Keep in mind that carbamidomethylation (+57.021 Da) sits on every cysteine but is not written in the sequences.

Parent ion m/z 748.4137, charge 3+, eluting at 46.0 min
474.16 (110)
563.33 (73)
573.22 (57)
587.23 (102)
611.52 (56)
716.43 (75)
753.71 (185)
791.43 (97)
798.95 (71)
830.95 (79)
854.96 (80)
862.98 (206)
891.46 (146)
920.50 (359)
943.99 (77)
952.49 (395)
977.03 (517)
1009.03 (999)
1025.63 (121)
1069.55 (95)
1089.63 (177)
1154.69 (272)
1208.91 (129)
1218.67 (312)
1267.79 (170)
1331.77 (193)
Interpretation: LILDENDVIEGLKEVLVGM[Oxidation]K
Estimated confidence: highly likely
Competing matches: none
Mods: oxidation on M19
Theoretical neutral mass: 2242.2130 Da
Mass error: +2.8 ppm
Explained intensity: 62%
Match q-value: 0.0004
Explained peaks:
| m/z | ion |
|---|---|
| 563.33 | y_5+ |
| 791.43 | y_7+ |
| 920.50 | y_17-CH4SO++ |
| 943.99 | y_17-NH3++ |
| 952.49 | y_17++ |
| 977.03 | y_18-CH4SO++ |
| 1009.03 | y_18++ |
| 1089.63 | y_10+ |
| 1218.67 | y_11+ |
| 1331.77 | y_12+ |

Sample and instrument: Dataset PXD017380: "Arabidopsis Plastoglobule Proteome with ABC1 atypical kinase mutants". Sample: Arabidopsis thaliana. Thylakoids pelleted from leaf homogenate; plastoglobules released by sonication and floated on sucrose, lyophilized; SDS-PAGE, lanes cut into 7 or 9 slices, in-gel trypsin digestion; label-free nano-LC-MS/MS on Q Exactive. Experimental condition: strain: Col-0; time: 2.5 weeks growth; medium: soil, 16 hour photoperiod. Enzymatic digestion was performed using trypsin. Instrument for these spectra: Q Exactive.